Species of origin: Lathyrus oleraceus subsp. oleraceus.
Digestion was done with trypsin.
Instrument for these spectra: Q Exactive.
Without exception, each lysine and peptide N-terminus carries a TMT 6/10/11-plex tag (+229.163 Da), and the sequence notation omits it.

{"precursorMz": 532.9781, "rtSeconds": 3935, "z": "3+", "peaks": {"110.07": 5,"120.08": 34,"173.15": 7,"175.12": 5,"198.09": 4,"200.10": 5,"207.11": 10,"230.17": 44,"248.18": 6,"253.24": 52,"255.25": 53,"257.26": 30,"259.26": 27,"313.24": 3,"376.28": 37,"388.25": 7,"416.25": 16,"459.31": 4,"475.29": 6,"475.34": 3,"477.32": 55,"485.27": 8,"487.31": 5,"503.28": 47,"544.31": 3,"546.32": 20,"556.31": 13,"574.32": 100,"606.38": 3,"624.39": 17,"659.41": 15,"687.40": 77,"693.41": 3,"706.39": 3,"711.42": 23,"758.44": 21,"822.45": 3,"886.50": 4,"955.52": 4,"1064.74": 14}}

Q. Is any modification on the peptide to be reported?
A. No modification to report.

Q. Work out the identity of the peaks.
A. 376.28 y1 +K; 477.32 y2 +T; 624.39 y3 +F; 711.42 y4 +S; 416.25 b1 +W; 503.28 b2 +S; 574.32 b3 +A; 687.40 b4 +L; 758.44 b5 +A; 886.50 b6 +Q; 459.31 y2-H2O; 606.38 y3-H2O; 693.41 y4-H2O; 822.45 y5-NH3; 485.27 b2-H2O; 556.31 b3-H2O; 955.52 b7-H2O; 388.25 a1; 475.29 a2; 546.32 a3; 659.41 a4; 200.10 int(AQ); 120.08 imm F; 230.17 whole tag

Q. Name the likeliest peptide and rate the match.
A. WSALAQSFTK, 99%

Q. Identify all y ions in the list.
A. y1, y2, y3 and y4.

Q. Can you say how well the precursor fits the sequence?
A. Taking 532.9765 as the calculated m/z, the error equals +3.0 ppm.

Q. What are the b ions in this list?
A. b1, b2, b3, b4, b5 and b6.

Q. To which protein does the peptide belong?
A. 5-methyltetrahydropteroyltriglutamate--homocysteine S-methyltransferase (KIW84_032937, A0A068LJH6, Pisum sativum), residues 542 to 551.